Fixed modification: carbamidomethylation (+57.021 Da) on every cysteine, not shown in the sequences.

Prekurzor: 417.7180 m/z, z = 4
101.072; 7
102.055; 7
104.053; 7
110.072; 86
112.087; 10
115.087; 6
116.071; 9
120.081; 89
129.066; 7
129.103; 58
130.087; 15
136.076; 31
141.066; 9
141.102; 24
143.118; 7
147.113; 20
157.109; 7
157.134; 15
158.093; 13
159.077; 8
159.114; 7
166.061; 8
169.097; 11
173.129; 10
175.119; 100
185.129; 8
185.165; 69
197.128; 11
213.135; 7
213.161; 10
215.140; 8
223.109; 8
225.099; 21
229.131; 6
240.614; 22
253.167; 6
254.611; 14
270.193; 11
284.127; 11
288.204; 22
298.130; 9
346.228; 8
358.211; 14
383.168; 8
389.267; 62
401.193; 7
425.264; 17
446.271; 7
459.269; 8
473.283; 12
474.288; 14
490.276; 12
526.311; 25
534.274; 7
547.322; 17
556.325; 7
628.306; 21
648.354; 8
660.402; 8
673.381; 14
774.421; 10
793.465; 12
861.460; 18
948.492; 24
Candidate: IVPADSHSSTFTHLR (0.99)
Theoretical neutral mass: 1666.8427 Da; Precursor mass error: +0.1 ppm; Intensity explained: 54%; Bond coverage: 9 of 14; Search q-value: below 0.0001; Protein: 20S proteasome maturation protein Ump1 (NCU05227, Q7S8I1); Organism: Neurospora crassa; Stretches of unproven order: I1-V2, P3-H7
Fragment ions:
ion	m/z
imm. H	110.07
imm. R-NH3	112.09
imm. F	120.08
int(PA-CO)	141.10
y1-H2O	157.11
y1-NH3	158.09
int(PA)	169.10
y1	175.12
a2	185.17
int(VP)	197.13
y3 2+	213.14
b2	213.16
int(SH)	225.10
y2-H2O	270.19
int(PAD)	284.13
y2	288.20
y3	425.26
y4	526.31
y9-H2O 2+	534.27
y5	673.38
y6	774.42
y7	861.46
y8	948.49

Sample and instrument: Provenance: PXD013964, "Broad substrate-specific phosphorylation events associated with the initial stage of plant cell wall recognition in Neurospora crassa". Source species: Neurospora crassa. Conditions of this sample: strain: FGSC 2489; genotype: wild type; medium: Vogel's salts, pre-grown on 2% sucrose; treatment: D-galacturonic acid + L-rhamnose; dose: 1 mM each; time: 2 minute. Proteins were proteolysed with trypsin. The experiment used Q Exactive as its mass spectrometer.